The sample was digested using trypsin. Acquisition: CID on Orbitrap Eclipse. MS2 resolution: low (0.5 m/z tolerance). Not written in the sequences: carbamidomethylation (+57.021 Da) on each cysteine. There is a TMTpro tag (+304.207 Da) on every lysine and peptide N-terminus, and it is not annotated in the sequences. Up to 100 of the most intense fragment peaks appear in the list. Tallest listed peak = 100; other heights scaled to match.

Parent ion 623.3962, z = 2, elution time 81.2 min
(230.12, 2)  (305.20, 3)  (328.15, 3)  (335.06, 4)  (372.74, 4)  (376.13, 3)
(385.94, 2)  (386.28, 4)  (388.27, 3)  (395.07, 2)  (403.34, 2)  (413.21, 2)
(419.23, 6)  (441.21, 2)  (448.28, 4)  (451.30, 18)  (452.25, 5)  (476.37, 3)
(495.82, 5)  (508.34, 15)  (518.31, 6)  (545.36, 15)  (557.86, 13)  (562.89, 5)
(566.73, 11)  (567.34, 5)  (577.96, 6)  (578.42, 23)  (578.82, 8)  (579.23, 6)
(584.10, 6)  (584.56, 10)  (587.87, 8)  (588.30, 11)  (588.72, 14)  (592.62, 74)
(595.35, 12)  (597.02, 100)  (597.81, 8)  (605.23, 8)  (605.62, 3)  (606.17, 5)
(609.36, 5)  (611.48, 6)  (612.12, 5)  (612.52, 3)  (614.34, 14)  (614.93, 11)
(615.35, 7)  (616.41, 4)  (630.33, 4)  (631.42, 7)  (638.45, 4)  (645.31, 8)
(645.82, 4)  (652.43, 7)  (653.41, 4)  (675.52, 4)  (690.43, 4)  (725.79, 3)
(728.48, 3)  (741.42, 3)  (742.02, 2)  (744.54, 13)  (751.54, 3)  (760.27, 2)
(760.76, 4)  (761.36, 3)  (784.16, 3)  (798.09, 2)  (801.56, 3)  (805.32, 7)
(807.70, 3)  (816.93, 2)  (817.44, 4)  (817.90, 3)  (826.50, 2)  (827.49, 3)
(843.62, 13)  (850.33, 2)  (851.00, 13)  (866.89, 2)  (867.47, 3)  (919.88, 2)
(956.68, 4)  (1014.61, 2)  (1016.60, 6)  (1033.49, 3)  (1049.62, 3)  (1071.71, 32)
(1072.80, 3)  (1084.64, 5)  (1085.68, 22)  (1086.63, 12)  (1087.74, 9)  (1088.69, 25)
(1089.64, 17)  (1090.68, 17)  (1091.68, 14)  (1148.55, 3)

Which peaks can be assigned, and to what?
- y3-NH3, 386.28
- y3, 403.34
- b1, 419.23
- b2, 518.31
- b3, 631.42
- y6, 728.48
- b4, 744.54
- b5-NH3, 826.50
- y7, 827.49
- b5, 843.62
- b6, 956.68
- b7, 1071.71
- b7 iso1, 1072.80

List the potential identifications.
NVLLVIDR
Est. probability: 0.99

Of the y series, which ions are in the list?
y3, y6 and y7.